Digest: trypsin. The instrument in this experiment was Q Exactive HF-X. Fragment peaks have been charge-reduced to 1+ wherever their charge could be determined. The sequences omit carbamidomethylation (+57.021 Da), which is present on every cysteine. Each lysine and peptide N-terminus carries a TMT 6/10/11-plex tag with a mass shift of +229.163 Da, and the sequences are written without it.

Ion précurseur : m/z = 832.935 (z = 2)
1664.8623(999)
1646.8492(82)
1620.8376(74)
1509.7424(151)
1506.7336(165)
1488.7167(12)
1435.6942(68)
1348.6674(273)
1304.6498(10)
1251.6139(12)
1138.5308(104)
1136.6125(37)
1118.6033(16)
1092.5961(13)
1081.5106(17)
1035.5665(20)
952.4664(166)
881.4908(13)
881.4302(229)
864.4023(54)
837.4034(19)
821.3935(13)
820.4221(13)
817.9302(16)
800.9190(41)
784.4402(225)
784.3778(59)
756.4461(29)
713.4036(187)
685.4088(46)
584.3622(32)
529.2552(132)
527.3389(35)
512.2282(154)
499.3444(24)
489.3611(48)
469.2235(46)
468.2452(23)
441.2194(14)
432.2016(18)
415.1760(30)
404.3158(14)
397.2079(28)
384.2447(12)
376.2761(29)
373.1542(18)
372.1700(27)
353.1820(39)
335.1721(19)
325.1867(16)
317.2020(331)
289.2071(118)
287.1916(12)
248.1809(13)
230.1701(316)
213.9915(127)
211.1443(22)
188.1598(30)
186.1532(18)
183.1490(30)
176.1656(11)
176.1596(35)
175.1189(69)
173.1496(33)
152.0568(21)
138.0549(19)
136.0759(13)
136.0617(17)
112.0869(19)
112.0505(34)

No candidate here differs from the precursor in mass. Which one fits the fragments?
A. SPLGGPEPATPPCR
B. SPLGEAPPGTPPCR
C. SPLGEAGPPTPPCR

It is B, SPLGEAPPGTPPCR.

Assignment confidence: confident
Annotation:
imm R-NH3	112.0869
y1	175.1189
int(PL-CO)	183.1490
int(PL)	211.1443
intact tag	230.1701
a1	289.2071
b1	317.2020
int(PPGT)	353.1820
int(PLGE)	397.2079
y3-NH3	415.1760
y3	432.2016
y8++	441.2194
int(PLGEA)	468.2452
a3	499.3444
y4-NH3	512.2282
b3	527.3389
y4	529.2552
b4	584.3622
a5	685.4088
b5	713.4036
a6	756.4461
y7	784.3778
b6	784.4402
y8-NH3	864.4023
y8	881.4302
b7	881.4908
y9	952.4664
b9	1035.5665
y10	1081.5106
b10-H2O	1118.6033
b10	1136.6125
y11	1138.5308
y12	1251.6139
y13	1348.6674
precursor	1664.8623